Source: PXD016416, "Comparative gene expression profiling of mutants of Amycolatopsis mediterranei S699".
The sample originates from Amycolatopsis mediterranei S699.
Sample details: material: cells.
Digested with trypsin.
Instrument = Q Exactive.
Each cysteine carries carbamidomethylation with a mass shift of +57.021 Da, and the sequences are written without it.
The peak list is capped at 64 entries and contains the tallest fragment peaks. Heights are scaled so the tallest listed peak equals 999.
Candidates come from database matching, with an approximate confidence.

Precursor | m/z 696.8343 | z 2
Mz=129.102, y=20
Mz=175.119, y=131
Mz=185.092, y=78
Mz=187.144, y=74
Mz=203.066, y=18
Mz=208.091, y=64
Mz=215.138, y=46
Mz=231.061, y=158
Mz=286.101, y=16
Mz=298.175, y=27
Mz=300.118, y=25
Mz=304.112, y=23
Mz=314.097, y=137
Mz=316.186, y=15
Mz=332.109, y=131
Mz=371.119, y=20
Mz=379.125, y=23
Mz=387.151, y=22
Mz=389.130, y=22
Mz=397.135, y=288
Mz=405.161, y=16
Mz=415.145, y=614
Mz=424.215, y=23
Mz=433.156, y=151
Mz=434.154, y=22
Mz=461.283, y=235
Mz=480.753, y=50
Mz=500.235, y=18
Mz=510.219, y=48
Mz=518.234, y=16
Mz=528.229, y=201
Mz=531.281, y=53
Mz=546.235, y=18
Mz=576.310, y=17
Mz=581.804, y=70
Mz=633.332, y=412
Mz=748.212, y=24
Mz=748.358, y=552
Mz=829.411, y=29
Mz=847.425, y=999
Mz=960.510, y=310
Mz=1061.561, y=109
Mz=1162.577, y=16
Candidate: DTDTLVDMANGLK
Confidence: 80%
Other candidates: DDTTLVDMANGLK, 10%; something unlisted, 10%
These differ by one swap of neighbours.
Observed mass: 1391.654 Da
Annotation, taking the likeliest candidate: 633.332 y(6), 748.358 y(7), 847.425 y(8), 424.215 y(8)(2+), 960.510 y(9), 480.753 y(9)(2+), 1061.561 y(10), 531.281 y(10)(2+), 332.109 b(3), 433.156 b(4), 546.235 b(5), 129.102 y(1)-18, 829.411 y(8)-18, 314.097 b(3)-18, 415.145 b(4)-18, 528.229 b(5)-18, 304.112 a(3), 187.144 internal TL-28, 215.138 internal TL